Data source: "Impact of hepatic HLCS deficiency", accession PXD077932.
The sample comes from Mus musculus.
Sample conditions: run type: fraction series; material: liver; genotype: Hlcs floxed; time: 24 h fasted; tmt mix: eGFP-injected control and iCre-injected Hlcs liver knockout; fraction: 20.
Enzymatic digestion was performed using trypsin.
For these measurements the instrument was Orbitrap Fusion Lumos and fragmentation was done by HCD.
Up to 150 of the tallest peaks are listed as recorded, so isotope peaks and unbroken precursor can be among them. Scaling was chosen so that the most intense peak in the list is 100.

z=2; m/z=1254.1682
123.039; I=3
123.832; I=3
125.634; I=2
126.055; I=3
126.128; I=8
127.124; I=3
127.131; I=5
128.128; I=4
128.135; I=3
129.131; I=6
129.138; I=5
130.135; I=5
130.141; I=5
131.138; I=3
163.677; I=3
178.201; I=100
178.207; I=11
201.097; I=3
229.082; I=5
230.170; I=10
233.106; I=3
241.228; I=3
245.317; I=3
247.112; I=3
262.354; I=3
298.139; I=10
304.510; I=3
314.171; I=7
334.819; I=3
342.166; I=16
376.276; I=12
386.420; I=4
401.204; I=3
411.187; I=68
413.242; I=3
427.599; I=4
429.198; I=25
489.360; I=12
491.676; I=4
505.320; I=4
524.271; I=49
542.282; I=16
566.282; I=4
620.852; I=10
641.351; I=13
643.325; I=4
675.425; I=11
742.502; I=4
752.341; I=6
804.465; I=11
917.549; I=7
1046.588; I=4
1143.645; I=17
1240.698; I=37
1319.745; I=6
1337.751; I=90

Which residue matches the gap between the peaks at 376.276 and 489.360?
The peaks are 113.084 apart, matching leucine or isoleucine (L/I) with residue mass 113.084.

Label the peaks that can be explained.
y1 +K(+229.16) (376.276), y2 +I (489.360), y4 +GE (675.425), y5 +E (804.465), y6 +I (917.549), y7 +E (1046.588), y8 +P (1143.645), y9 +P (1240.698), y10 +P (1337.751), b2 +(+42.01)-AD (229.082), b3 +L (342.166), b4 +S (429.198), b5 +L (542.282), b6 +V (641.351), y10-H2O (1319.745), b4-H2O (411.187), b5-H2O (524.271), a3 (314.171), a4 (401.204), int. PPEIE (566.282), cleaved tag (230.170), reporter ion (126.128), reporter ion (127.124), reporter ion (127.131), reporter ion (128.128), reporter ion (128.135), reporter ion (129.131), reporter ion (129.138), reporter ion (130.135), reporter ion (130.141), reporter ion (131.138)

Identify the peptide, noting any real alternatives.
1. (+42.01)-ADLSLVDALTEPPPEIEGEIK(+229.16), confident, 99%

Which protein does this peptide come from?
Microtubule-associated protein 4 (Map4, P27546), residues 2 to 22.

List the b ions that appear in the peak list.
b2, b3, b4, b5 and b6.

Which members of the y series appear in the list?
y1, y2, y4, y5, y6, y7, y8, y9 and y10.